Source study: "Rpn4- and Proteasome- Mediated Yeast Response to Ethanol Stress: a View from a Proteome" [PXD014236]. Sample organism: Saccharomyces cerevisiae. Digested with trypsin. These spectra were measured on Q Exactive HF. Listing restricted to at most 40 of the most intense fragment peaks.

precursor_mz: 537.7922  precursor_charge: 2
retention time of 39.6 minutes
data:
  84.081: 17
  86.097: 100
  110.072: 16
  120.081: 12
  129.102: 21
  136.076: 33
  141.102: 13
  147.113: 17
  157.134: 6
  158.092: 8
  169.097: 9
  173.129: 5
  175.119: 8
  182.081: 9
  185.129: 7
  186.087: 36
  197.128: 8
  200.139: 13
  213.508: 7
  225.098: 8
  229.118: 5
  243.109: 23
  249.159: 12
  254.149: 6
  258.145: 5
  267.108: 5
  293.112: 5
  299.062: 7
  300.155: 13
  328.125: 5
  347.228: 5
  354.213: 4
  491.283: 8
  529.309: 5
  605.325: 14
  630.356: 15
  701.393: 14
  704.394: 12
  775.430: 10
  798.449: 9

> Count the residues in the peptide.
11 residues long.

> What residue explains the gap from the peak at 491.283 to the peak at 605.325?
Gap of 114.042 observed, consistent with residue mass 114.043 for asparagine (N).

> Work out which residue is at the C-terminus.
Lysine [K].

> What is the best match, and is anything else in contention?
ADLAVNGSSIK (0.99)

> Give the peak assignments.
84.08 [K-NH3 immonium], 86.10 [L/I immonium], 129.10 [y1-H2O], 147.11 [y1], 300.16 [b3], 347.23 [y3], 491.28 [y5], 605.33 [y6], 704.39 [y7], 775.43 [y8]

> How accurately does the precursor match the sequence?
The theoretical m/z is 537.7931, which gives an error of -1.7 ppm.

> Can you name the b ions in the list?
b3.

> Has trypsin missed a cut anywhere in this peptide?
No.

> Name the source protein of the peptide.
Pyruvate carboxylase 2 (PYC2, P32327), residues 490 to 500.